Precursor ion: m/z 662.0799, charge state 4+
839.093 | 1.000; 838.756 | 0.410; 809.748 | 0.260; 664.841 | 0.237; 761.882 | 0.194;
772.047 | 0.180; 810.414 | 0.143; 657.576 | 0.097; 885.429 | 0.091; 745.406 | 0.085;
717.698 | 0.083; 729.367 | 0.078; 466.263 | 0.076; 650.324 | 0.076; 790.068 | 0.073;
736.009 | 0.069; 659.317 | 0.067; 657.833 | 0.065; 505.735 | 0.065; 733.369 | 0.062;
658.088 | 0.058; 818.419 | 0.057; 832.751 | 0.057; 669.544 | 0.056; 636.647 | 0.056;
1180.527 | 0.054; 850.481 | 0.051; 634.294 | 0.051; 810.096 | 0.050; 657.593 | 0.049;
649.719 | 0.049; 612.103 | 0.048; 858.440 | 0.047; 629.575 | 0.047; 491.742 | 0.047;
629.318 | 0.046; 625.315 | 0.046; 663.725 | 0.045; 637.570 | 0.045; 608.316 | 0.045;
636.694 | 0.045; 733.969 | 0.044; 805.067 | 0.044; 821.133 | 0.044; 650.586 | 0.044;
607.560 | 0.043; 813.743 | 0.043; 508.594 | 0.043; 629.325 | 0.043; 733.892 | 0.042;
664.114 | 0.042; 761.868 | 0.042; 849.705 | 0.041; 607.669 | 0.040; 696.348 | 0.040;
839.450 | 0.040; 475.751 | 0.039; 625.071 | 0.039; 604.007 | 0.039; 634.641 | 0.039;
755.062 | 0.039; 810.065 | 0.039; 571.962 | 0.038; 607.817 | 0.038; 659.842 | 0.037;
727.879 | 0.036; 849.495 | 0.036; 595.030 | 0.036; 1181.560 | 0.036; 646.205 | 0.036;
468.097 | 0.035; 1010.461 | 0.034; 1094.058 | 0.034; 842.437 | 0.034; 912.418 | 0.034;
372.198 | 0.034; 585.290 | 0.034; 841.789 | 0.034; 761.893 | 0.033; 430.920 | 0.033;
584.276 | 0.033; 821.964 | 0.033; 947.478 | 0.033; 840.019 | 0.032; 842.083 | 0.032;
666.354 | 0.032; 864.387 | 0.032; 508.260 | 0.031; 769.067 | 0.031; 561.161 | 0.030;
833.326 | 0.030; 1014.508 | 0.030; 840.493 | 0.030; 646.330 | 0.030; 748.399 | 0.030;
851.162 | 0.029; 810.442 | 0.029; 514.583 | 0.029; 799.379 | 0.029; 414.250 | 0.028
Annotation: y20+++ M+1 = 839.09; y20+++ = 838.76; y19+++ = 809.75; y10++ = 664.84; y12++ = 761.88; y18+++ = 772.05; prec-H2O++++ = 657.58; y5+ = 745.41; y17+++ = 717.70; b11++ = 659.32; prec-NH3++++ = 657.83; b8++ = 505.74; y11++ = 733.37; prec-NH3++++ M+1 = 658.09; y13++ = 818.42; y20++++ = 629.32; y19++++ = 607.56; y12+++ M+1 = 508.59; b8+ = 1010.46; int RSQ = 372.20; int PRSQD = 584.28; y15++ = 947.48; b7-NH3+ = 864.39; y12+++ = 508.26
Proposed peptide: MSLYRTEELGHPRSQDYRLFF (very strong, 99%)
Modified residues: none; Molecular formula: C119H177N33O34S; Precursor error: +1.8 ppm; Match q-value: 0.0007; Protein: Inorganic pyrophosphatase 2, mitochondrial (Ppa2, Q91VM9); Location: 27-47; Order not fixed by the main ion series: R5-T6, P12-D16, Y17-F21

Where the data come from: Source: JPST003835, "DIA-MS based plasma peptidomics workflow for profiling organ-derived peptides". Origin (species): Mus musculus. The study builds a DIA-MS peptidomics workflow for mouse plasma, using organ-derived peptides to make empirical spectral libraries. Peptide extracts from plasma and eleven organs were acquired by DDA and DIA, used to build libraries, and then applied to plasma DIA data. Experimental condition: material: liver; extract: endogenous peptide extract. Digestion enzyme: none used. Spectra were acquired on timsTOF HT.